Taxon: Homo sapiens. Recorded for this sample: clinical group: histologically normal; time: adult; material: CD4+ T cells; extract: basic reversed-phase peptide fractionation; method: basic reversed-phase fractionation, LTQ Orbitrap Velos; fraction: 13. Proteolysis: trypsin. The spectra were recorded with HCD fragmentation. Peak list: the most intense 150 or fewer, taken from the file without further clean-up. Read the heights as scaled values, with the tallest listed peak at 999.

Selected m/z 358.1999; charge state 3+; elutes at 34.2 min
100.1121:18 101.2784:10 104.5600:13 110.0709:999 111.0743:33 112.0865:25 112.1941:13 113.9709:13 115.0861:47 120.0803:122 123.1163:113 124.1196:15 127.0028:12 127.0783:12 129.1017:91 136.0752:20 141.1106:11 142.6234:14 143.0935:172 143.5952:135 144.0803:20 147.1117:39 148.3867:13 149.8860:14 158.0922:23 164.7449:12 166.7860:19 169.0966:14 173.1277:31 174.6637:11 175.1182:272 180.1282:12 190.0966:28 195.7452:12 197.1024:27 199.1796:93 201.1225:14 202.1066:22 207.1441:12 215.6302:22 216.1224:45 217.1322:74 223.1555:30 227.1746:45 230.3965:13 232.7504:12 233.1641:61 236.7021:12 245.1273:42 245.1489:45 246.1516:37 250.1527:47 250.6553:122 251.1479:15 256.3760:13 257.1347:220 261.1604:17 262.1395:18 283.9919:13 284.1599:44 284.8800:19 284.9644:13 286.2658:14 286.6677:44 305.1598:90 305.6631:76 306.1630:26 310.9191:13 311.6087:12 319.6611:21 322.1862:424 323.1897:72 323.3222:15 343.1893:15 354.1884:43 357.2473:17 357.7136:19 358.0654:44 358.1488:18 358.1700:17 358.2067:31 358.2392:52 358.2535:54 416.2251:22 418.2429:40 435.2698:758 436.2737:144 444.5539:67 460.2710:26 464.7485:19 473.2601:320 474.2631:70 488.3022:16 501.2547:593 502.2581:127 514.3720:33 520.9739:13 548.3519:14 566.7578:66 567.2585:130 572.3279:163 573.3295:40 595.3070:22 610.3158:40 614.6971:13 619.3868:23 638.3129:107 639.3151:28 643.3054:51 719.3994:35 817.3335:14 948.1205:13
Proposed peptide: (carb)-GRPFHLFR (prob. 0.99)
Modified residues: carbamylation on the N-terminus
Intensity explained: 67%
Backbone bonds with an ion: 6 of 7
Protein match: TBC1 domain family member 23 (TBC1D23, Q9NUY8)
Organism: Homo sapiens
Order taken from the database: G1-R2
Ion assignments:
- imm(H), 110.0709
- y3, 435.2698
- b4, 501.2547
- y2, 322.1862
- a4, 473.2601
- y1, 175.1182
- b2, 257.1347
- y4, 572.3279
- y3 13C, 436.2737
- b4 13C, 502.2581
- imm(F), 120.0803
- b5, 638.3129
- y2-NH3, 305.1598
- int PF-CO, 217.1322
- y2 13C, 323.1897
- a4 13C, 474.2631
- int LF-CO, 233.1641
- y4++, 286.6677
- b3, 354.1884
- int PF, 245.1273
- a5, 610.3158
- y4 13C, 573.3295
- y3-NH3, 418.2429
- y5, 719.3994
- imm(H) 13C, 111.0743
- int HL-CO, 223.1555
- b5 13C, 639.3151
- y2-NH3 13C, 306.1630
- imm(R-NH3), 112.0865
- y1-NH3, 158.0922
- b5++, 319.6611
- int LF, 261.1604
- int HL, 251.1479